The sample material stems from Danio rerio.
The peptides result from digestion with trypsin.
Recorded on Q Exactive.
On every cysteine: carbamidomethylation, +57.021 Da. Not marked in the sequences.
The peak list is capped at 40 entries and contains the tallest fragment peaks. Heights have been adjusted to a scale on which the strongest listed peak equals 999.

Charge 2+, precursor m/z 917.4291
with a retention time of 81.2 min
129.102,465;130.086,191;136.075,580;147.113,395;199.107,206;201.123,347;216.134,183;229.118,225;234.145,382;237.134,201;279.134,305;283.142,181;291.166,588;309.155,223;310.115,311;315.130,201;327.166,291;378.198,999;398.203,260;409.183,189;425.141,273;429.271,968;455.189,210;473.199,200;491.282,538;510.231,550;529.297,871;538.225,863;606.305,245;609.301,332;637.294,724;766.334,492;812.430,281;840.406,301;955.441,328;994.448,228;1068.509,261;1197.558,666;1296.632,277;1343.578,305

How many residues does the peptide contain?
17 residues.

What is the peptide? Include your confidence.
IDGDHVELDSFDISGSK
Confidence: confident

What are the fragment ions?
- 129.102: y1-18
- 130.086: y1-17
- 147.113: y1
- 201.123: a2
- 216.134: y2-18
- 229.118: b2
- 234.145: y2
- 237.134: int(HV)
- 291.166: y3
- 310.115: int(GDH)
- 378.198: y4
- 409.183: int(GDHV)
- 425.141: int(DGDH)
- 491.282: y5
- 510.231: a5
- 538.225: b5
- 606.305: y6
- 609.301: a6
- 637.294: b6
- 766.334: b7
- 840.406: y8
- 955.441: y9
- 994.448: b9
- 1197.558: y11
- 1296.632: y12
- 1343.578: b12

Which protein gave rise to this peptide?
Calcium-transporting ATPase (atp2a1l, A0A2R8RK22), residues 372 to 388.